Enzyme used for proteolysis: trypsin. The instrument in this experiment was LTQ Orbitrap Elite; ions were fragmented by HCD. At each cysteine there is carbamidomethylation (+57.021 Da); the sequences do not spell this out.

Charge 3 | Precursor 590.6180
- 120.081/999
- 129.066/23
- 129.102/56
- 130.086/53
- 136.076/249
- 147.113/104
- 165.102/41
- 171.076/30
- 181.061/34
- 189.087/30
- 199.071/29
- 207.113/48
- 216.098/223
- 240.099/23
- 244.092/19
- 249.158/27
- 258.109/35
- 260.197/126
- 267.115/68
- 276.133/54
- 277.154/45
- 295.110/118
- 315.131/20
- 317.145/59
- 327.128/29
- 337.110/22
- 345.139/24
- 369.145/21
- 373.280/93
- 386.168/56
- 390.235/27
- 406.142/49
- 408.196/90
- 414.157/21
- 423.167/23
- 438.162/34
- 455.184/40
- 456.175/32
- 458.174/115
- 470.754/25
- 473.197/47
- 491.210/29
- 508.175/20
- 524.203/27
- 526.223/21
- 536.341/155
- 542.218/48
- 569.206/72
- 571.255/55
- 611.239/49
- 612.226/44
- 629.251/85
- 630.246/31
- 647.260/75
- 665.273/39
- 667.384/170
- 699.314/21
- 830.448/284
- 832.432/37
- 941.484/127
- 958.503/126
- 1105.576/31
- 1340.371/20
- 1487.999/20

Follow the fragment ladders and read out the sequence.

Given a precursor m/z of 590.6180 and a charge of 3+, the neutral mass equals 1768.832 Da.

y series, read from the C-terminus, beginning at water plus a proton (19.018):
y1 147.113: +128.095 = K
y2 260.197: +113.084 = L/I
y3 373.280: +113.083 = L/I
y4 536.341: +163.061 = Y
y5 667.384: +131.043 = M
y6 830.448: +163.064 = Y
y7 958.503: +128.055 = Q
y8 1105.576: +147.073 = F
Step from the final y ion to the whole peptide (MH+): 664.26 = residues not identified by this step

b ladder, read from the N-terminal end, beginning with a proton (1.007):
b2 216.098: +215.091 = a gap that fits N + T, or Q + S (order open)
b3 317.145: +101.047 = T
b5 491.210: +174.065 = maybe S + S
b7 665.273: +174.063 = maybe S + S

Combined: [215.091]T[174.065][174.063]FQYMYLLK. These steps give only the mass of each gap. L is written for L/I.

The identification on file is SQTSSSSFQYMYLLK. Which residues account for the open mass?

The gap of 215.091 is SQ, calculated 215.091.
The gap of 174.065 is SS, calculated 174.064.
The gap of 174.063 is SS, calculated 174.064.
Whole peptide: calculated 1768.834 Da, measured 1768.832.

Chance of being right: 0.99
Peak labels:
120.081,immonium F
129.102,y1-H2O
130.086,y1-NH3
136.076,immonium Y
147.113,y1
171.076,internal TS-H2O
189.087,internal TS
199.071,b2-NH3
216.098,b2
249.158,internal YL-CO
260.197,y2
267.115,internal YM-CO
276.133,internal FQ
277.154,internal YL
295.110,internal YM
317.145,b3
373.280,y3
386.168,b4-H2O
390.235,internal YLL
408.196,internal MYL
423.167,internal QYM
458.174,internal YMY
473.197,b5-H2O
491.210,b5
536.341,y4
571.255,internal YMYL
647.260,b7-H2O
665.273,b7
667.384,y5
830.448,y6
941.484,y7-NH3
958.503,y7
1105.576,y8